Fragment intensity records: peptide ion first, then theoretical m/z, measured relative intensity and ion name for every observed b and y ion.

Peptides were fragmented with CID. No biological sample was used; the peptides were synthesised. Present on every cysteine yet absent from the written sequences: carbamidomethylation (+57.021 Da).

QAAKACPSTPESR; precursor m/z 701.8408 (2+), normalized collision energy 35
200.103	5	b2+
262.151	33	y2+
271.140	6	b3+
391.194	2	y3+
399.235	5	b4+
470.272	5	b5+
488.246	37	y4+
502.727	1	y9++
566.774	28	y10++
589.294	8	y5+
602.293	32	y11++
630.303	21	b6+
637.812	9	y12++
676.326	8	y6+
773.379	100	y7+
814.388	2	b8+
915.435	9	b9+
933.409	70	y8+
1004.447	74	y9+
1132.542	10	y10+
1141.531	9	b11+
1203.579	7	y11+
1228.563	2	b12+

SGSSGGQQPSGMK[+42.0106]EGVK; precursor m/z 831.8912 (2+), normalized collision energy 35
303.203	5	y3+
432.245	4	y4+
433.168	1	b6+
561.226	4	b7+
602.351	7	y5+
615.811	1	y11++
644.322	11	y12++
672.832	3	y13++
689.285	19	b8+
709.304	1	b15++
716.348	5	y14++
733.391	3	y6+
758.838	1	b16++
759.865	5	y15++
786.338	2	b9+
788.375	3	y16++
790.413	8	y7+
873.370	3	b10+
877.445	4	y8+
974.498	100	y9+
1061.432	4	b12+
1102.556	12	y10+
1230.615	2	y11+
1231.537	3	b13+
1287.636	2	y12+
1344.658	3	y13+
1360.580	4	b14+
1516.670	5	b16+

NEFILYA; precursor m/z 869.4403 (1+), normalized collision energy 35
391.161	29	b3+
479.286	3	y4+
504.245	35	b4+
617.329	58	b5+
626.355	3	y5+
780.393	100	b6+

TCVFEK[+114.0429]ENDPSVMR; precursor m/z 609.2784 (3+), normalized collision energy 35
175.119	2	y1+
262.086	16	b2+
295.160	15	y5++
306.159	4	y2+
352.673	1	y6++
361.154	10	b3+
405.228	2	y3+
409.695	2	y7++
440.205	2	b6++
474.216	2	y8++
492.260	7	y4+
504.726	3	b7++
508.222	6	b4+
561.748	20	b8++
589.313	62	y5+
595.285	14	y9++
619.261	9	b9++
637.265	6	b5+
659.806	11	y10++
667.788	3	b10++
704.340	15	y6+
711.304	1	b11++
733.341	64	y11++
760.838	25	b12++
782.875	100	y12++
818.383	11	y7+
826.358	2	b13++
862.890	4	y13++
879.403	3	b6+
947.425	4	y8+
1008.445	3	b7+
1237.515	3	b9+

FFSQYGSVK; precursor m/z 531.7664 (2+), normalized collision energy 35
295.144	28	b2+
333.213	2	y3+
382.176	3	b3+
384.698	1	y7++
390.235	5	y4+
458.232	3	y8++
510.235	2	b4+
553.298	8	y5+
673.298	2	b5+
681.357	6	y6+
768.389	100	y7+
915.457	4	y8+
916.420	3	b8+

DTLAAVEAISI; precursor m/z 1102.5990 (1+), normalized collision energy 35
571.309	4	b6+
700.351	4	b7+
771.388	32	b8+
773.440	2	y8+
884.472	100	b9+
971.504	63	b10+

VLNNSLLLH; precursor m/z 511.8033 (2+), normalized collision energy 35
156.077	10	y1+
213.160	28	b2+
269.161	7	y2+
327.203	8	b3+
382.245	17	y3+
405.727	14	y7++
441.246	9	b4+
462.269	20	y8++
495.329	20	y4+
528.278	4	b5+
582.361	20	y5+
641.362	5	b6+
696.404	21	y6+
754.446	2	b7+
810.447	100	y7+
867.530	6	b8+
923.531	4	y8+

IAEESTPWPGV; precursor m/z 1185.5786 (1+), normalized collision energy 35
443.214	2	b4+
555.293	100	y5+
631.293	7	b6+
656.340	9	y6+
728.346	2	b7+
743.372	5	y7+
872.415	2	y8+
914.425	89	b8+
1001.457	9	y9+
1011.478	6	b9+
1068.500	29	b10+

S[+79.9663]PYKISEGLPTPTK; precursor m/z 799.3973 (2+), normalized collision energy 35
345.213	15	y3+
428.122	6	b3+
446.261	2	y4+
543.314	28	y5+
556.217	4	b4+
576.770	3	b10++
585.840	51	y11++
627.294	2	b11++
656.398	6	y6+
667.372	100	y12++
669.301	10	b5+
713.419	18	y7+
715.898	76	y13++
726.345	4	b13++
756.333	4	b6+
842.462	7	y8+
885.375	5	b7+
929.494	38	y9+
1042.578	34	y10+
1055.481	10	b9+
1152.534	3	b10+
1170.673	23	y11+
1253.581	4	b11+